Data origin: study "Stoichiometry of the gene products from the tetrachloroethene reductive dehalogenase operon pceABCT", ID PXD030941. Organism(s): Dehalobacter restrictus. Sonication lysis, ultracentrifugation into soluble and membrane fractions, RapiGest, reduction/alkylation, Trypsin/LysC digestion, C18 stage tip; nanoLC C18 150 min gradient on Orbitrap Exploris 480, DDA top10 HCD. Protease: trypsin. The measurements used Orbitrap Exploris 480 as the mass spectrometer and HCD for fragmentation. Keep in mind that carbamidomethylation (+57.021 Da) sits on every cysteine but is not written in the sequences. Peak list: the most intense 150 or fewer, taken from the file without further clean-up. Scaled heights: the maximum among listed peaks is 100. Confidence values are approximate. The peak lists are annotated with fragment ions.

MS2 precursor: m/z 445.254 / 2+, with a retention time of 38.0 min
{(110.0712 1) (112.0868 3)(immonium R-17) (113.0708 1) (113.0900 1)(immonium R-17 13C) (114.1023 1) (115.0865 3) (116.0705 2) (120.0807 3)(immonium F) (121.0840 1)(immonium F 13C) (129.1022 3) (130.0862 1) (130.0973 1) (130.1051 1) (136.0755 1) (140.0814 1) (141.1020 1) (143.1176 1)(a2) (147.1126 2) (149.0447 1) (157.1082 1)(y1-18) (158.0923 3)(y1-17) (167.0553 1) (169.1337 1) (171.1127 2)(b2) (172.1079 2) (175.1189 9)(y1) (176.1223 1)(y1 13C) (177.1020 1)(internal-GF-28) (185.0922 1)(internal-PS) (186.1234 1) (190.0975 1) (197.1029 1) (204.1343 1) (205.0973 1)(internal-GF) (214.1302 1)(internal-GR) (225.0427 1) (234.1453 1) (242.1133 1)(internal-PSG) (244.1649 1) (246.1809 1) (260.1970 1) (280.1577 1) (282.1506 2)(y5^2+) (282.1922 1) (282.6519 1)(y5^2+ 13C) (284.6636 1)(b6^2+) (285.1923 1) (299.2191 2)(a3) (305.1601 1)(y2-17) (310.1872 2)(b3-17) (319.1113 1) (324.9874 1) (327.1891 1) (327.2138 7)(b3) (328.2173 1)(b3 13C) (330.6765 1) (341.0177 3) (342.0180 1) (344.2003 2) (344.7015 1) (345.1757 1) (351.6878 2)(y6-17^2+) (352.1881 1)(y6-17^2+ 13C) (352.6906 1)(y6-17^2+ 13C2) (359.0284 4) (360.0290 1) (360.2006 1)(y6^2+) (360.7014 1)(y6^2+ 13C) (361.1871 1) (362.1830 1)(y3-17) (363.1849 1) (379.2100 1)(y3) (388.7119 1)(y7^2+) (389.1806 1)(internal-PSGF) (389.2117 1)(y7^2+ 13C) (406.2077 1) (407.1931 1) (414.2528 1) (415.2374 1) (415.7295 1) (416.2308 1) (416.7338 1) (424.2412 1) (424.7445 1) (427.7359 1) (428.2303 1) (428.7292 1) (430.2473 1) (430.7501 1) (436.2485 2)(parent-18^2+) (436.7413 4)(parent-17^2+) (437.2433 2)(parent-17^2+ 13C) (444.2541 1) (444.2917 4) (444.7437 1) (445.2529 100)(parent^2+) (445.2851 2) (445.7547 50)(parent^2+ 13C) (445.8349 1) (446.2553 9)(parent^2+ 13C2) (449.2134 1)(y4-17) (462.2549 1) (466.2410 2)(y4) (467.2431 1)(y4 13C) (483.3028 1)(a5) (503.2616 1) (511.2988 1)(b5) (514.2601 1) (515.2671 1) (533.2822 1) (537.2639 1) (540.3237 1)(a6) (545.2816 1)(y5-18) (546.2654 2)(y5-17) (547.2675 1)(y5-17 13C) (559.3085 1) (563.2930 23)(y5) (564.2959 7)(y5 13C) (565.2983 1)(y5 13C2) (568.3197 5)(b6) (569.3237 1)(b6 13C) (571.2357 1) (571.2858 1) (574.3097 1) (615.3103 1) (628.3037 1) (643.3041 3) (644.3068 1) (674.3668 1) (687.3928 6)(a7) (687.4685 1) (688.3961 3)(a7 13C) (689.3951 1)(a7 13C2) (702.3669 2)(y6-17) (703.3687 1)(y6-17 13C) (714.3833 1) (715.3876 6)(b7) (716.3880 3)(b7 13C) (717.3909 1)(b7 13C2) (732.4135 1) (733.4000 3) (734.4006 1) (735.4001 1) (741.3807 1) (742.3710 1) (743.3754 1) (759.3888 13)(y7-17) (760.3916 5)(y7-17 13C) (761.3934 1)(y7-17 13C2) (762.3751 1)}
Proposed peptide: LGRPSGFR [near certain]
Molecular formula: C39H64N14O10
Theoretical neutral mass: 888.4930 Da
Intensity explained: 80%
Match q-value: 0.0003
From protein: Formate--tetrahydrofolate ligase (fhs, A0A857DEV4)
Residues: 502-509